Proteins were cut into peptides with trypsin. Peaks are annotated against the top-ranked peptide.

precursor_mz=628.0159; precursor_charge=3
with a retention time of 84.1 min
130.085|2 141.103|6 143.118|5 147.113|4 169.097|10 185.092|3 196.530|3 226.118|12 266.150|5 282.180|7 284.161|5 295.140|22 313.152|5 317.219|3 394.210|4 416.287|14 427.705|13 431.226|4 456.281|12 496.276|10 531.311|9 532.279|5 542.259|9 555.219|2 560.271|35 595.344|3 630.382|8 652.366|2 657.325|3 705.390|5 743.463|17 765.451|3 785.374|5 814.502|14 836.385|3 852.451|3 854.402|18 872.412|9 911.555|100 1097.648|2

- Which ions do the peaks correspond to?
  147.113 -> y1 +K, 317.219 -> y3 +GL, 416.287 -> y4 +V, 531.311 -> y5 +D, 630.382 -> y6 +V, 743.463 -> y7 +L, 814.502 -> y8 +A, 911.555 -> y9 +P, 456.281 -> y9 2+, 1097.648 -> y11 +SV, 185.092 -> b2 +PS, 284.161 -> b3 +V, 431.226 -> b4 +F, 560.271 -> b5 +E, 657.325 -> b6 +P, 785.374 -> b7 +Q, 872.412 -> b8 +S, 130.085 -> y1-NH3, 266.150 -> b3-H2O, 542.259 -> b5-H2O, 854.402 -> b8-H2O, 532.279 -> a5, 141.103 -> int. PA-CO, 169.097 -> int. PA, 226.118 -> int. PQ, 282.180 -> int. PAL, 295.140 -> int. PQS-H2O, 313.152 -> int. PQS, 496.276 -> int. PALVD, 595.344 -> int. PALVDV

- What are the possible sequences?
  PSVFEPQSVPALVDVGLK - 0.99